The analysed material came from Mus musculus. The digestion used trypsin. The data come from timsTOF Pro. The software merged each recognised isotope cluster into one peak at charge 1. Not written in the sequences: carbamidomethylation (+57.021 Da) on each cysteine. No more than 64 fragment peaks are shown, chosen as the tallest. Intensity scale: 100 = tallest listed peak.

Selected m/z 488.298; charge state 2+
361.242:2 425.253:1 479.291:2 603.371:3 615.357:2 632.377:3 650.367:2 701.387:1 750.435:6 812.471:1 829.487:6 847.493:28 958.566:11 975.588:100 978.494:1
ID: KPFELK[hydroxyisobutyryl]K
ID confidence: fair
Next best: KPFELKK[hydroxyisobutyryl] (speculative)
Same sequence; the site is what is uncertain.
Organism: Mus musculus | Precursor neutral mass: 974.581 Da
Fragment ions for the leading candidate: 361.242 -> y2 | 479.291 -> p-18^2 | 603.371 -> y4 | 615.357 -> b5 | 701.387 -> int PFELK[hydroxyisobutyryl] | 750.435 -> y5 | 812.471 -> b6-17 | 829.487 -> b6 | 847.493 -> y6 | 975.588 -> p